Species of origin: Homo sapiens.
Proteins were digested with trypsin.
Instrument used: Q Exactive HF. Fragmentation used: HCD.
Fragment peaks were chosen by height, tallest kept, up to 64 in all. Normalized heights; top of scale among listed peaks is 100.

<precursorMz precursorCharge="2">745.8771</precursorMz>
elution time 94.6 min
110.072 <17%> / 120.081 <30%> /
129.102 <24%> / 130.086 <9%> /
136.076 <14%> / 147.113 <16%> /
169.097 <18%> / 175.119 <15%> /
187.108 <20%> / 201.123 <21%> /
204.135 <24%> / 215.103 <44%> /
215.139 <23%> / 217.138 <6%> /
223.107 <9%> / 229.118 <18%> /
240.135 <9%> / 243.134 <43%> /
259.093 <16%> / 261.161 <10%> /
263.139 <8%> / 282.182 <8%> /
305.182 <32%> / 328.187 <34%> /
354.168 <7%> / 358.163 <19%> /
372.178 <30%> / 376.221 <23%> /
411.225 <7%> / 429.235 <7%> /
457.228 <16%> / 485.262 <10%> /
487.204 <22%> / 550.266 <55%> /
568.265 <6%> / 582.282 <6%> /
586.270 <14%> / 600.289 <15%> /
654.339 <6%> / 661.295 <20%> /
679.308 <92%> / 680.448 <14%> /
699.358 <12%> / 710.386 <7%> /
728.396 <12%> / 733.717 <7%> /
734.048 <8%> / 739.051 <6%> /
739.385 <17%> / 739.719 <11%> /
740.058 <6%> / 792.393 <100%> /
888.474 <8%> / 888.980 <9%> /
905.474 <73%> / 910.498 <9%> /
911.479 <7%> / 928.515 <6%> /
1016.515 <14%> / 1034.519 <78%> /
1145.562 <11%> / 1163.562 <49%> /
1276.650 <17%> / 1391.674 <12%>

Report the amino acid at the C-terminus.
Lysine, K.

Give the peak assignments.
147.113 is y1 | 204.135 is y2 | 305.182 is y3 | 376.221 is y4 | 550.266 is y5 | 679.308 is y6 | 792.393 is y7 | 905.474 is y8 | 1034.519 is y9 | 1163.562 is y10 | 582.282 is y10(2+) | 1276.650 is y11 | 1391.674 is y12 | 215.103 is b2 | 328.187 is b3 | 457.228 is b4 | 586.270 is b5 | 699.358 is b6 | 129.102 is y1-H2O | 130.086 is y1-NH3 | 661.295 is y6-H2O | 1016.515 is y9-H2O | 1145.562 is y10-H2O | 568.265 is b5-H2O | 187.108 is a2 | 429.235 is a4 | 201.123 is int DL-CO | 215.139 is int LE-CO | 229.118 is int DL | 243.134 is int LE | 259.093 is int EE | 354.168 is int LEE-H2O | 358.163 is int DLE | 372.178 is int LEE | 485.262 is int LEEL | 487.204 is int DLEE

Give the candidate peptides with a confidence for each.
VDLEELIEC(pam)ATGK [0.90]

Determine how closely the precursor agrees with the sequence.
Error +4.2 ppm vs. calculated m/z 745.8740.

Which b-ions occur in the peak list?
b2, b3, b4, b5 and b6.